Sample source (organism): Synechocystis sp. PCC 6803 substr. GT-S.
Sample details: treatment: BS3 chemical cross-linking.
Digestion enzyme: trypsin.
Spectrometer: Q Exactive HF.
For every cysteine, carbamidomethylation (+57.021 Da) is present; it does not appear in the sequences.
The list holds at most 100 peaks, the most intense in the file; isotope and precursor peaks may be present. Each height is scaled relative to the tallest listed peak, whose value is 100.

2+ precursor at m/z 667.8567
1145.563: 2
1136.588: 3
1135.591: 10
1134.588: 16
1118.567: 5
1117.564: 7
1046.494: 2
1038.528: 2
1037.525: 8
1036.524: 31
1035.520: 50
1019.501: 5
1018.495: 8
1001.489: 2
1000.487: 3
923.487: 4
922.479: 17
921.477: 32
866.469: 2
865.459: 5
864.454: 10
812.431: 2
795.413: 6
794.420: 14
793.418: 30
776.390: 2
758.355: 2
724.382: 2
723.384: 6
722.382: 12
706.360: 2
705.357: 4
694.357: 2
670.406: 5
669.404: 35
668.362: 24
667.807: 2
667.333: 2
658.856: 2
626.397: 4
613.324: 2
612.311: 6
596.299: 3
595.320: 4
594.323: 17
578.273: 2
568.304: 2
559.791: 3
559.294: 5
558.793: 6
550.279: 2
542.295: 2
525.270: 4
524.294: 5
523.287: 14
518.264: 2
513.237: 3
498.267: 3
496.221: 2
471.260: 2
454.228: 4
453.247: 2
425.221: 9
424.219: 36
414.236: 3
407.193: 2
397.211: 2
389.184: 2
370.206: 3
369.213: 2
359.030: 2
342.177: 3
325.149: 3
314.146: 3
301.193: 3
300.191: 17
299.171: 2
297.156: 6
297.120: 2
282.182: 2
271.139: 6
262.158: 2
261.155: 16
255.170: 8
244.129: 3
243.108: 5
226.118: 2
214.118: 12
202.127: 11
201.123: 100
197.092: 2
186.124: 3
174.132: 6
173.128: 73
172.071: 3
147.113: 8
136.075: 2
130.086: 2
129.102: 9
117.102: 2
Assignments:
m/z 147.11: y1
m/z 261.16: y2
m/z 424.22: y3
m/z 523.29: y4
m/z 594.32: y5
m/z 722.38: y6
m/z 793.42: y7
m/z 397.21: y7 2+
m/z 864.45: y8
m/z 921.48: y9
m/z 1035.52: y10
m/z 518.26: y10 2+
m/z 1134.59: y11
m/z 201.12: b2
m/z 300.19: b3
m/z 414.24: b4
m/z 471.26: b5
m/z 542.30: b6
m/z 613.32: b7
m/z 812.43: b9
m/z 129.10: y1-H2O
m/z 130.09: y1-NH3
m/z 244.13: y2-NH3
m/z 407.19: y3-NH3
m/z 705.36: y6-NH3
m/z 776.39: y7-NH3
m/z 1018.50: y10-NH3
m/z 1117.56: y11-NH3
m/z 282.18: b3-H2O
m/z 453.25: b5-H2O
m/z 454.23: b5-NH3
m/z 525.27: b6-NH3
m/z 596.30: b7-NH3
m/z 173.13: a2
m/z 658.86: parent-H2O 2+
m/z 172.07: NG internal
m/z 186.12: VN-CO internal
m/z 214.12: VN internal
m/z 243.11: NGA internal
m/z 271.14: VNG internal
m/z 299.17: QAV internal
m/z 314.15: NGAA internal
m/z 342.18: VNGA internal
m/z 370.21: AQAV internal
m/z 136.08: immonium Y
m/z 174.13: a2 iso1
m/z 202.13: b2 iso1
m/z 262.16: y2 iso1
m/z 301.19: b3 iso1
m/z 425.22: y3 iso1
m/z 524.29: y4 iso1
m/z 706.36: y6-NH3 iso1
m/z 723.38: y6 iso1
m/z 724.38: y6 iso2
m/z 794.42: y7 iso1
m/z 865.46: y8 iso1
m/z 866.47: y8 iso2
m/z 922.48: y9 iso1
m/z 923.49: y9 iso2
m/z 1019.50: y10-NH3 iso1
m/z 1036.52: y10 iso1
m/z 1037.53: y10 iso2
m/z 1038.53: y10 iso3
m/z 1118.57: y11-NH3 iso1
m/z 1135.59: y11 iso1
m/z 1136.59: y11 iso2
Ranking:
1) SLVNGAAQAVYNK - 99%
Theoretical neutral mass: 1333.6990 Da; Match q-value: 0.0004; From protein: C-phycocyanin alpha subunit (cpcA, Q54715); Residues: 50-62; Taxon: Synechocystis sp.; Cleavage: one end was not made by the enzyme; Order not shown by the fragments: S1-L2